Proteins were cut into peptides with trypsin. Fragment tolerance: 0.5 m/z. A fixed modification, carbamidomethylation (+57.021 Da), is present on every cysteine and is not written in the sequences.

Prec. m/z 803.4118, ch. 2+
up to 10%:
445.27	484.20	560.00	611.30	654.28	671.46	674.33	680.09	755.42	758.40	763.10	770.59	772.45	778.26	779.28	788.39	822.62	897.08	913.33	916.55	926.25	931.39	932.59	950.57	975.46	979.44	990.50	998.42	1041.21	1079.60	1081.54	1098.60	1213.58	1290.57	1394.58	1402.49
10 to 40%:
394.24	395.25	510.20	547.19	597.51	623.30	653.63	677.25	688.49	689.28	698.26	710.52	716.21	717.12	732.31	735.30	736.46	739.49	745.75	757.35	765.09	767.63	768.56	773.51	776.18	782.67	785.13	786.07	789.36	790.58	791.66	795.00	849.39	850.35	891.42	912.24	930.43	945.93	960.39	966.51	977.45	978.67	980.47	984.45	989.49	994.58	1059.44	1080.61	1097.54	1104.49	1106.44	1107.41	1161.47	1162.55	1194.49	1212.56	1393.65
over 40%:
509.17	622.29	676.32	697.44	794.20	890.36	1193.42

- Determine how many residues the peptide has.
  Residue count: 14.

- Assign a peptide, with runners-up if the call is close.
  #1 LVSLSEQNLLDCSK: secure

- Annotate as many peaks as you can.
  394.24 y3 | 509.17 y4 | 510.20 y4+i | 611.30 b6-H2O | 622.29 y5 | 623.30 y5+i | 654.28 y11(2+) | 697.44 y12(2+) | 735.30 y6 | 736.46 y6+i | 757.35 b7 | 794.20 p-H2O(2+) | 849.39 y7 | 850.35 y7+i | 960.39 y8-NH3 | 966.51 b9-H2O | 977.45 y8 | 984.45 b9 | 1079.60 b10-H2O | 1080.61 b10-NH3 | 1081.54 b10-NH3+i | 1097.54 b10 | 1098.60 b10+i | 1106.44 y9 | 1107.41 y9+i | 1193.42 y10 | 1194.49 y10+i | 1212.56 b11 | 1213.58 b11+i | 1393.65 y12 | 1394.58 y12+i

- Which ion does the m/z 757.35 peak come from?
  m/z 757.35 is due to b7, that is, the first 7 residues (LVSLSEQ), charge 1+.

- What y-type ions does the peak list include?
  y3, y4, y5, y6, y7, y8, y9, y10, y11 and y12.

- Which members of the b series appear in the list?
  b7, b9, b10 and b11.